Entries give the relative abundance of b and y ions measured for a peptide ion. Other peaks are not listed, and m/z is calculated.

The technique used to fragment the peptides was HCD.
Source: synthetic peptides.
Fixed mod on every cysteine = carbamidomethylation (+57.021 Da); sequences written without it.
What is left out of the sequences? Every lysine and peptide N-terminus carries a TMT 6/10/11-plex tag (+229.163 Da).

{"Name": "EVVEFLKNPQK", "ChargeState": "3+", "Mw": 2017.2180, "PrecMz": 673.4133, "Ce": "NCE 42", "masses": [301.197,358.219,359.213,376.276,458.281,504.334,536.848,557.350,593.390,601.387,652.405,666.924,686.392,709.426,715.430,731.445,780.979,821.982,830.514,833.461,946.545,1072.688,1185.772,1303.803,1417.846], "heights": [40,30,709,490,509,140,90,340,60,999,210,90,599,260,340,70,90,40,80,370,180,40,40,20,20], "annotation": ["y3^2","y4^2","b1","y1","b2","y2","y5^2","b3","y6^2","y3","b7^2","y7^2","b4","b8^2","y4","y8^2","y9^2","b10^2","y10^2","b5","b6","y5","y6","b7","b8"]}

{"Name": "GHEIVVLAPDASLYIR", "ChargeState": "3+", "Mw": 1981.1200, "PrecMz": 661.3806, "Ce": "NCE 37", "masses": [175.119,212.629,277.150,288.203,333.692,383.226,424.251,432.761,451.266,467.753,489.303,553.293,564.350,651.382,666.377,722.420,765.446,766.438,837.446,864.514,934.499,977.598,1005.536,1048.635,1118.620,1217.689,1316.757], "heights": [100,20,320,20,869,999,100,240,40,100,20,380,30,70,290,400,280,110,160,170,709,60,250,30,150,50,20], "annotation": ["y1","b2^2","b3^2","y2","b4^2","b5^2","b2","b6^2","y3","y8^2","b7^2","b3","y4","y5","b4","y6","b5","b13^2","y7","b6","y8","b7","y9","b8","y10","y11","y12"]}

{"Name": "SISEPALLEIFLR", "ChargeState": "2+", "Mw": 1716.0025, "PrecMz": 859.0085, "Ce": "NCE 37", "masses": [175.119,288.203,317.202,430.286,435.271,517.318,548.355,646.361,677.398,743.414,790.482,814.451,903.566,927.535,974.603,1040.619,1071.656,1169.661,1200.699,1282.746,1287.731,1400.815,1429.814,1542.898], "heights": [599,100,799,450,100,400,500,899,100,50,100,549,50,549,50,200,999,350,100,100,400,200,50,100], "annotation": ["y1","y2","b1","b2","y3","b3","y4","b4","y5","b5","y6","b6","y7","b7","y8","b8","y9","b9","y10","b10","y11","y12","b11","b12"]}

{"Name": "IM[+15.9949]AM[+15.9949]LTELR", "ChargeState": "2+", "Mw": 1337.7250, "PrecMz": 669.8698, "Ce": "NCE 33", "masses": [175.119,288.203,343.254,417.246,490.290,518.293,561.327,631.377,708.362,922.494,996.485,1051.536], "heights": [410,999,320,60,30,40,60,130,50,30,30,90], "annotation": ["y1","y2","b1","y3","b2","y4","b3","y5","b4","b6","y8","b7"]}

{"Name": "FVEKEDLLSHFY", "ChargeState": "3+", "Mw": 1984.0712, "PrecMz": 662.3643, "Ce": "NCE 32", "masses": [182.081,329.150,377.239,466.208,481.807,546.329,553.241,603.842,605.350,660.384,716.926,760.442,779.409,828.972], "heights": [20,100,10,50,20,30,20,390,20,330,480,999,20,130], "annotation": ["y1","y2","b1","y3","b4^2","b5^2","y4","b6^2","b3","b7^2","b8^2","b9^2","y6","b10^2"]}

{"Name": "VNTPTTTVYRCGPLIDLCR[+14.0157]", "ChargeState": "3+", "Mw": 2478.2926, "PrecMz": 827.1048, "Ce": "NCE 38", "masses": [189.135,329.239,349.165,443.282,450.752,462.249,544.329,577.276,637.329,681.883,690.360,718.860,742.430,761.898,768.395,790.409,803.444,843.477,869.442,895.477,900.497,944.525,952.019,957.519,968.493,1009.533,1019.016,1043.593,1066.075,1076.038,1117.549,1146.090,1206.657], "heights": [500,360,40,240,20,999,310,100,40,100,70,30,100,30,60,110,50,80,30,130,160,130,60,200,240,679,60,110,70,210,210,60,30], "annotation": ["y1","b1","y2","b2","y7^2","y3","b3","y4","y10^2","b10^2","y5","y11^2","b5","b11^2","y12^2","b12^2","y6","b6","y14^2","b14^2","y7","b7","b15^2","y8","y16^2","b16^2","y17^2","b8","b17^2","y18^2","y9","b18^2","b9"]}

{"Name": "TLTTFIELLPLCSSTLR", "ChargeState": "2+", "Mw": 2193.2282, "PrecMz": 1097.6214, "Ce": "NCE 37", "masses": [175.119,288.203,331.218,389.251,444.302,476.283,545.350,563.315,646.397,723.345,793.466,836.429,906.550,933.482,1035.592,1046.566,1148.676,1159.650,1261.760,1288.693,1401.777,1548.845,1649.893,1750.941,1864.025], "heights": [460,90,999,40,450,70,460,80,519,90,579,70,370,729,809,250,480,350,200,400,310,230,260,230,170], "annotation": ["y1","y2","b1","y3","b2","y4","b3","y5","b4","y6","b5","y7","b6","y8","b7","y9","b8","y10","b9","y11","y12","y13","y14","y15","y16"]}

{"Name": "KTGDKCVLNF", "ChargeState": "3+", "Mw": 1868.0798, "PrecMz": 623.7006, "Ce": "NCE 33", "masses": [166.086,280.129,294.218,344.742,373.252,393.213,430.766,505.289,587.428,689.410,738.944,795.486,852.508,860.524,1009.570,1181.619], "heights": [232,256,186,116,70,46,999,23,70,209,372,302,116,116,116,23], "annotation": ["y1","y2","b1^2","b2^2","b3^2","y3","b4^2","y6^2","b1","b6^2","b7^2","b8^2","b9^2","b4","y6","y8"]}

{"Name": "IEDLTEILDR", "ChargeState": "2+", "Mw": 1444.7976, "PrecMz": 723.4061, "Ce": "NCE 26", "masses": [175.119,290.146,343.254,403.230,472.297,516.314,587.324,700.408,746.404,801.456,859.488,930.498,974.515,1043.582,1103.558,1156.666,1271.693], "heights": [999,30,260,30,160,280,799,100,60,80,639,380,150,220,260,110,779], "annotation": ["y1","y2","b1","y3","b2","y4","b3","b4","y6","b5","y7","b6","y8","b7","y9","b8","b9"]}

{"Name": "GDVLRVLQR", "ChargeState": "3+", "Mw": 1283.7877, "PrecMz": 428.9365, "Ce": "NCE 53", "masses": [175.119,287.192,303.178,385.740,392.761,402.219,416.262,442.295,501.287,515.330,614.371], "heights": [480,130,80,100,10,999,80,10,150,70,40], "annotation": ["y1","b1","y2","b5^2","y6^2","b2","y3","y7^2","b3","y4","b4"]}

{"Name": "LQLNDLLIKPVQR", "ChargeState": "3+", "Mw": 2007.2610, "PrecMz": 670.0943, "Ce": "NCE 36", "masses": [175.119,303.178,343.254,402.246,428.782,471.313,485.324,499.299,541.866,584.397,598.408,655.922,698.440,712.943,755.492,769.485,813.467,833.514,853.553,856.557,917.582,926.551,969.641,1039.635,1082.725,1152.719,1195.809,1310.836,1424.879,1537.963], "heights": [260,40,220,10,80,200,130,410,110,130,869,40,70,80,529,100,759,200,80,210,250,999,200,190,130,80,40,30,50,30], "annotation": ["y1","y2","b1","y3","y5^2","b2","y6^2","y4","y7^2","b3","y8^2","y9^2","b4","y10^2","b9^2","y11^2","b5","y12^2","b11^2","y5","b12^2","b6","y6","b7","y7","b8","y8","y9","y10","y11"]}

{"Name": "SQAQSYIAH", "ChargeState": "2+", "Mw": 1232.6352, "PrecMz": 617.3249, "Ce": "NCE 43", "masses": [156.077,227.114,317.202,445.261,516.298,644.357,731.389,894.452,1007.536], "heights": [999,150,50,140,160,250,370,160,30], "annotation": ["y1","y2","b1","b2","b3","b4","b5","b6","b7"]}